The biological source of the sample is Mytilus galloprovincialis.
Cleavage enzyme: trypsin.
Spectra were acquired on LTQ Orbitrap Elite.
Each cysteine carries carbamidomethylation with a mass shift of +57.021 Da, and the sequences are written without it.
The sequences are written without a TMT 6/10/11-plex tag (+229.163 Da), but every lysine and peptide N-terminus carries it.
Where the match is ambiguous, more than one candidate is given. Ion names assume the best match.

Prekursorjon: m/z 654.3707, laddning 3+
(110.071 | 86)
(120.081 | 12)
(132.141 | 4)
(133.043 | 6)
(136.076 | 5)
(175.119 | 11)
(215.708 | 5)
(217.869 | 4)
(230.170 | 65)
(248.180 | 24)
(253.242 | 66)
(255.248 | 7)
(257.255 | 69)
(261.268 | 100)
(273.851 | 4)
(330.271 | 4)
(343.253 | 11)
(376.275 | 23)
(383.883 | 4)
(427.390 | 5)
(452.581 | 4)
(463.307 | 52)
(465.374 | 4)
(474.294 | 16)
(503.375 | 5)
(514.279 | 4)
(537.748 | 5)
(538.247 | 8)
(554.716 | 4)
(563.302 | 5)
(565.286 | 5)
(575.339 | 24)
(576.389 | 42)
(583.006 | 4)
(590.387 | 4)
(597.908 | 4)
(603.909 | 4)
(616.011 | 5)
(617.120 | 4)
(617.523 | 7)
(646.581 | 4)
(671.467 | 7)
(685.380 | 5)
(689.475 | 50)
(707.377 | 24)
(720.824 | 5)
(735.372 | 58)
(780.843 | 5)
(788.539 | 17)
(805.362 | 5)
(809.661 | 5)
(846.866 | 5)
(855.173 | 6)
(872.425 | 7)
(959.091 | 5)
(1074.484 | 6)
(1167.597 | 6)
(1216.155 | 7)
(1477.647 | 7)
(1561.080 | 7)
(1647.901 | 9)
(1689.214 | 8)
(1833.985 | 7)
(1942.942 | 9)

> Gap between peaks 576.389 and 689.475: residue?
Observed difference: 113.086. Matching residue: leucine or isoleucine (L/I). Residue mass: 113.084.

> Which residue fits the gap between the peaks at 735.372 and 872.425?
Spacing 137.053 -> histidine (H), residue mass 137.059.

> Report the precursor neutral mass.
Neutral mass = 3 × (m/z − 1.00728) = 1960.090 Da.

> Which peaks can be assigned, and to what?
* 376.275 = y1 +K
* 463.307 = y2 +S
* 576.389 = y3 +L
* 689.475 = y4 +L
* 788.539 = y5 +V
* 343.253 = b1 +L
* 474.294 = b2 +M
* 575.339 = b3 +T
* 735.372 = b4 +C
* 872.425 = b5 +H
* 1074.484 = b7 +SD
* 537.748 = b7 2+
* 671.467 = y4-H2O
* 707.377 = a4
* 110.071 = immonium H
* 133.043 = immonium C(cam)
* 230.170 = whole tag

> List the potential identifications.
LMTCHSDVVLLSK
Chance of being right: 99%

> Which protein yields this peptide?
Gasdermin pore forming domain-containing protein (MGAL_10B018591, A0A8B6CLD1), residues 390 to 402.

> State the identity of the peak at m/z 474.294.
m/z 474.294 = b2; the first 2 residues (LM), charge 1+.

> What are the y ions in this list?
y1, y2, y3, y4 and y5.